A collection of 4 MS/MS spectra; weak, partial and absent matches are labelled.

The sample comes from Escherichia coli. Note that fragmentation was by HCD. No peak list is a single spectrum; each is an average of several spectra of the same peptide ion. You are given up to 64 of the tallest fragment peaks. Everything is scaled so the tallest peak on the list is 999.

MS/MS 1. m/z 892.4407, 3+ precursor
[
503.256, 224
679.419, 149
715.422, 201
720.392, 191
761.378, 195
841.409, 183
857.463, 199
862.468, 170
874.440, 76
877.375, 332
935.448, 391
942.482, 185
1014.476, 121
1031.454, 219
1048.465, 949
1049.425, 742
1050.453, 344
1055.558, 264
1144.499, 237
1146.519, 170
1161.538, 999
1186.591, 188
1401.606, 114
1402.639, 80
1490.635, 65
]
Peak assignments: 1161.538 (y12) | 1048.465 (y11) | 877.375 (y9) | 1055.558 (b8) | 1144.499 (y12-NH3) | 503.256 (y5) | 1031.454 (y11-NH3) | 1186.591 (b9) | 862.468 (b14-H2O^2)
Sequence: IEKDWYTL[Label:13C(6)]MNTIINGSASEADAAR
Confidence: good

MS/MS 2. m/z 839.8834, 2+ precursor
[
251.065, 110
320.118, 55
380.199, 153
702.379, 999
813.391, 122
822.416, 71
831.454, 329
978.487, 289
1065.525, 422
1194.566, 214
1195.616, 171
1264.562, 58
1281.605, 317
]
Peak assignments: 702.379 (y7) | 1065.525 (y10) | 1281.605 (y12) | 978.487 (y9) | 1194.566 (y11) | 1264.562 (y12-NH3)
Sequence: FSYSESFEPSSQVGK
Confidence: good

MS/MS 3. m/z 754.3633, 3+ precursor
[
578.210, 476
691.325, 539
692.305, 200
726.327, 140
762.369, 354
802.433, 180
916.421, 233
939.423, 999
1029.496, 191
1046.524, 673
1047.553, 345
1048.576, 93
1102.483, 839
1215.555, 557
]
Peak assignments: 939.423 (b8) | 1102.483 (b9) | 1046.524 (y9) | 1215.555 (b10) | 691.325 (y6) | 1029.496 (y9-NH3)
Sequence: KNMSTYVDYIINQIDSDNK
Confidence: tentative

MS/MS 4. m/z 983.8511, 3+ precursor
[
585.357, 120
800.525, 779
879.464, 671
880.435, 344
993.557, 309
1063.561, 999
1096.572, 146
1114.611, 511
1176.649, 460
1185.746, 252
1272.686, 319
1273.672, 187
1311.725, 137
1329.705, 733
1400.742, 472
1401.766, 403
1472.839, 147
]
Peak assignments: 1063.561 (b11) | 1329.705 (y13) | 1114.611 (y10) | 1400.742 (y14) | 1176.649 (b12) | 1401.766 (y14 13C) | 1272.686 (y12) | 1273.672 (y12 13C) | 1096.572 (y10-H2O) | 1311.725 (y13-H2O)
Sequence: AIDAGHTNVLALQSSAAGSATNVGVQILDR
Confidence: tentative